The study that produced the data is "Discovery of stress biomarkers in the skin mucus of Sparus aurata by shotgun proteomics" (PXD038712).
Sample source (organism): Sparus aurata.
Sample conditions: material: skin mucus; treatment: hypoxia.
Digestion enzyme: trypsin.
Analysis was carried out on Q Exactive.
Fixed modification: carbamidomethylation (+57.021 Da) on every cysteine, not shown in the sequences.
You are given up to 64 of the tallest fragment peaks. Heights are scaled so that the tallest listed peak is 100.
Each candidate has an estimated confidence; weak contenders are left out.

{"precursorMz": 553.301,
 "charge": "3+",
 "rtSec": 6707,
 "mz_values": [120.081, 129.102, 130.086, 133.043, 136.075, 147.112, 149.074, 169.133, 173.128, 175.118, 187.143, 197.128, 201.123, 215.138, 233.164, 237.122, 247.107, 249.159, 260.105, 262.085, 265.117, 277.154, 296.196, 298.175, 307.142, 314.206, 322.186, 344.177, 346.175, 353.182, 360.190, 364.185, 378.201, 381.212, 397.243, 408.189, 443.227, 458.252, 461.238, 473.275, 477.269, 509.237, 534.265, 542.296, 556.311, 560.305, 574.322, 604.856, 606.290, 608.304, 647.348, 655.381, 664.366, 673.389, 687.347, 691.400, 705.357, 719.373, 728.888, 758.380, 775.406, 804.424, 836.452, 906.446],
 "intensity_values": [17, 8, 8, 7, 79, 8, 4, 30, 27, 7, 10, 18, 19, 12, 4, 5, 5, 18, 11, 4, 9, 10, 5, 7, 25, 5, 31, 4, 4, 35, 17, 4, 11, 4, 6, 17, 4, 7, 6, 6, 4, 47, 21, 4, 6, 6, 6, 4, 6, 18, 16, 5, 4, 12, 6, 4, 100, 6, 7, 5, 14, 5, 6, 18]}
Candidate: LYTLVTYVPVTTCK
Assignment confidence: 99%
Modified residues: only the fixed ones
Molecular formula: C77H124N16O22S
Bond coverage: 10 of 13
Protein match: Large ribosomal subunit protein eL31 (RPL31, A0A671WEN6)
Protein positions: 106-119
Measured neutral mass: 1656.881 Da
Annotation:
m/z 129.102: y1-H2O
m/z 130.086: y1-NH3
m/z 133.043: immonium C(cam)
m/z 136.075: immonium Y
m/z 147.112: y1
m/z 169.133: internal VP-CO
m/z 187.143: internal TL-CO
m/z 197.128: internal VP
m/z 215.138: internal TL
m/z 237.122: internal YT-CO
m/z 247.107: internal YT-H2O
m/z 249.159: a2
m/z 262.085: internal TC
m/z 265.117: internal YT
m/z 277.154: b2
m/z 296.196: internal VPV
m/z 298.175: internal PVT
m/z 307.142: y2
m/z 314.206: internal TLV
m/z 344.177: y6-H2O(2+)
m/z 346.175: internal VTY-H2O
m/z 353.182: y6(2+)
m/z 360.190: b3-H2O
m/z 364.185: internal VTY
m/z 378.201: b3
m/z 397.243: internal VPVT
m/z 408.189: y3
m/z 461.238: internal TYVP
m/z 473.275: b4-H2O
m/z 477.269: internal YTLV
m/z 509.237: y4
m/z 608.304: y5
m/z 673.389: b6-H2O
m/z 687.347: y6-H2O
m/z 691.400: b6
m/z 705.357: y6
m/z 804.424: y7
m/z 836.452: b7-H2O
Apparently also in the isolation window: SLMQLPDFR/2 at m/z 553.79, with y1 175.118, b2 201.123, y2 322.186, y4 534.265, y5 647.348, y6 775.406, y7 906.446